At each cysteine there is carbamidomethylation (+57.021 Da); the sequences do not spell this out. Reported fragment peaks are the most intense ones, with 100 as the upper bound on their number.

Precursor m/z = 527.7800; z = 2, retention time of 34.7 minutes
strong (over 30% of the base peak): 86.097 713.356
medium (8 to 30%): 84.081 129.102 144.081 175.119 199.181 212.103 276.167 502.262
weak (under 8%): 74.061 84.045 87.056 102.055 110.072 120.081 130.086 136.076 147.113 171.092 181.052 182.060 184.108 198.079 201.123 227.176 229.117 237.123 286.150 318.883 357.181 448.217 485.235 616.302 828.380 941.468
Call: ILDPNPETR (confidence 0.95)
Mods: none
Molecular formula: C45H75N13O16
Monoisotopic mass: 1053.5455 Da
Error: -0.0 ppm
Explained intensity: 71%
Cleavages seen: 7 of 8
Observed mass: 1053.545 Da
Identified fragments: 74.06 -> T immonium | 84.05 -> E-H2O immonium | 86.10 -> L/I immonium | 87.06 -> N immonium | 102.06 -> E immonium | 175.12 -> y1 | 184.11 -> int(PN-CO) | 199.18 -> a2 | 201.12 -> int(LD-CO) | 212.10 -> int(PN) | 227.18 -> b2 | 229.12 -> int(LD) | 276.17 -> y2 | 357.18 -> y6 2+ | 485.24 -> y4-NH3 | 502.26 -> y4 | 616.30 -> y5 | 713.36 -> y6 | 828.38 -> y7 | 941.47 -> y8

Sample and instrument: The sample originates from Arabidopsis thaliana. The sample: strain: Col-0; material: roots; treatment: naphthyl acetic acid; dose: 5 µM; time: 3 days after treatment (17 days growth); medium: 0.3x Murashige and Skoog, 1% sucrose, liquid; extract: anti-GFP co-immunoprecipitation of crosslinked microsomes. For digestion, trypsin was used. Spectra were acquired on Q Exactive.